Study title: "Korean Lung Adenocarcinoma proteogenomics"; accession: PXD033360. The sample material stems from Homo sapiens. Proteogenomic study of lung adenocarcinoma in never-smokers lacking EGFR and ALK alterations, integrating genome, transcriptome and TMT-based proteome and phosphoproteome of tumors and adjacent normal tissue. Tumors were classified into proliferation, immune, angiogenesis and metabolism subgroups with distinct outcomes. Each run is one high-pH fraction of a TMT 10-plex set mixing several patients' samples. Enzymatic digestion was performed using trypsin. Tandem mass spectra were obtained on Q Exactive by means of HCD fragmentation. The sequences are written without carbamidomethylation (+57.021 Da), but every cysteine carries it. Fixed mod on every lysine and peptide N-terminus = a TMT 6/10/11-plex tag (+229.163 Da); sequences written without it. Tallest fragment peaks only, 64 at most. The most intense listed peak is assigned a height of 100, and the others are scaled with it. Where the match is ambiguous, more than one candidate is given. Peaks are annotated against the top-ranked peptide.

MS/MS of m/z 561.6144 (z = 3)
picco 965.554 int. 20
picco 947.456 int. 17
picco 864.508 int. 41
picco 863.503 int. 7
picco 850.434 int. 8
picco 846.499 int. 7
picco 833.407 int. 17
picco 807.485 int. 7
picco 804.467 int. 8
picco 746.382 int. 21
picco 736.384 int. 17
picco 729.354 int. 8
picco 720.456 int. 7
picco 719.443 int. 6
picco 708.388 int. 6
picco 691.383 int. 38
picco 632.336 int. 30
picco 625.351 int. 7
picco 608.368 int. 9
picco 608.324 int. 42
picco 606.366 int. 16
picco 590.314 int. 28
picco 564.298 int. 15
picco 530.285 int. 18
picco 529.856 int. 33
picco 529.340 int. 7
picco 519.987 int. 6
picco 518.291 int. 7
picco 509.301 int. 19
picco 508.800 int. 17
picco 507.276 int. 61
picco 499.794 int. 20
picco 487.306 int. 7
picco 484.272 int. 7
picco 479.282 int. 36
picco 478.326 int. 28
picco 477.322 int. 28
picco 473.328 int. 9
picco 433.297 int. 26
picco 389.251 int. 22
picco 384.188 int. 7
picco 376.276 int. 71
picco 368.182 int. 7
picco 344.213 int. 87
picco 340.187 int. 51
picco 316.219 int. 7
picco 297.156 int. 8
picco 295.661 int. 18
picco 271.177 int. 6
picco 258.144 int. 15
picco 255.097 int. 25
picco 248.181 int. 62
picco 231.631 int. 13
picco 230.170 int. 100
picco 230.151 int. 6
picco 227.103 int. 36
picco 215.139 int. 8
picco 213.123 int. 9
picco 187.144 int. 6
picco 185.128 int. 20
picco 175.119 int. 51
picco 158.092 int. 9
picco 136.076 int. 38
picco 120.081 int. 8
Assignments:
175.119 y(1)
389.251 y(3)
518.291 y(4)
632.336 y(5)
746.382 y(6)
833.407 y(7)
947.456 y(8)
344.213 b(1)
507.276 b(2)
608.324 b(3)
736.384 b(4)
850.434 b(5)
158.092 y(1)-NH3
271.177 y(2)-NH3
729.354 y(6)-NH3
590.314 b(3)-H2O
316.219 a(1)
479.282 a(2)
708.388 a(4)
136.076 imm Y
230.170 intact tag
Likeliest peptide: NYTQNSNNETLR
Confidence: almost certain
Elemental formula: C66[13C]4H112N21[15N]O26; Precursor error: -0.5 ppm; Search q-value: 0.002; Protein match: SRSF protein kinase 1 (SRPK1, Q96SB4); Protein's organism: Homo sapiens; Neutral mass: 1681.821 Da; Termini: one end was not made by the enzyme; Order not fixed by the main ion series: T10-L11